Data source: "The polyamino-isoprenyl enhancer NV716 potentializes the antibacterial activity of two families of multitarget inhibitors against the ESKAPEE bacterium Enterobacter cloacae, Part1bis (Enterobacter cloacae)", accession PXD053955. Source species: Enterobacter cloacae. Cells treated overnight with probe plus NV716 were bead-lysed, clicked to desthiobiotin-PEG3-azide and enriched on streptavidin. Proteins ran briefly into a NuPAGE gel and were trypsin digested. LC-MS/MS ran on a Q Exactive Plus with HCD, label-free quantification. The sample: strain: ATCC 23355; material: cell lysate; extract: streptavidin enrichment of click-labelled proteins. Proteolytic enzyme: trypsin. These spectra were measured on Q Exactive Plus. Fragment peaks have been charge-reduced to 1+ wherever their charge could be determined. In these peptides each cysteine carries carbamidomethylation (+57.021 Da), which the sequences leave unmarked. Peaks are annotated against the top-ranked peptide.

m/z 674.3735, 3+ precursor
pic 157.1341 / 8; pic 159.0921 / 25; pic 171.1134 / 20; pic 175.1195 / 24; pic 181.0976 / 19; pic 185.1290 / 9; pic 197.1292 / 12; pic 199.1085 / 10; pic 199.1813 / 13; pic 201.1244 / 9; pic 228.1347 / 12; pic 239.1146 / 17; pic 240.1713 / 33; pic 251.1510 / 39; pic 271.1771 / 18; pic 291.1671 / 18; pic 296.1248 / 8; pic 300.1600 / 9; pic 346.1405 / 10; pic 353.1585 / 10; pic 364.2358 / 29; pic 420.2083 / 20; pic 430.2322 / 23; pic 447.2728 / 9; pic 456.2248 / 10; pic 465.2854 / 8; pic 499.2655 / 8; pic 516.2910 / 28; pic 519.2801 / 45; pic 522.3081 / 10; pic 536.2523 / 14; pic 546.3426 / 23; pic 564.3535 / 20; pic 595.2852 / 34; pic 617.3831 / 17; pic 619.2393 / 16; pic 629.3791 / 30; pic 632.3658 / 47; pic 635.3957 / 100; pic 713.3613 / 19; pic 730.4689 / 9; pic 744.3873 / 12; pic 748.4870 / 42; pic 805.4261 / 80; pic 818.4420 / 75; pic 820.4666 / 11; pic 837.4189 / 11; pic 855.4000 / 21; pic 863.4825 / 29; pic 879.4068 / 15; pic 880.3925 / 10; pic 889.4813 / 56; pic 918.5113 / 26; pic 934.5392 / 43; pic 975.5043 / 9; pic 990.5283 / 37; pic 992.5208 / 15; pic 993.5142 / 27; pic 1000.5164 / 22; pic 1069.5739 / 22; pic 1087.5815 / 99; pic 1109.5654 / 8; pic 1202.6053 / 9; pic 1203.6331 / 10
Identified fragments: [(291.1671, "y3 +GSK"), (420.2083, "y4 +E"), (519.2801, "y5 +V"), (632.3658, "y6 +I"), (818.4420, "y7 +W"), (889.4813, "y8 +A"), (990.5283, "y9 +T"), (1087.5815, "y10 +P"), (1202.6053, "y11 +D"), (251.1510, "b2 +LH"), (364.2358, "b3 +L"), (465.2854, "b4 +T"), (564.3535, "b5 +V"), (635.3957, "b6 +A"), (934.5392, "b9 +IAD"), (1069.5739, "y10-H2O"), (447.2728, "b4-H2O"), (546.3426, "b5-H2O"), (617.3831, "b6-H2O"), (730.4689, "b7-H2O"), (157.1341, "int AI-CO"), (171.1134, "int VA"), (181.0976, "int PT-H2O"), (185.1290, "int AI"), (199.1085, "int PT"), (201.1244, "int TV"), (456.2248, "int PTAW"), (159.0921, "imm(W)")]
Candidates, best first: {"LHLTVAIADPTAWIVEGSK": "very strong"}
Elemental formula: C93H149N23O27
Precursor error: -0.3 ppm
Matched intensity: 55%
From protein: Exoribonuclease 2 (rnb, A0A7H8UG99)
Measured neutral mass: 2020.099 Da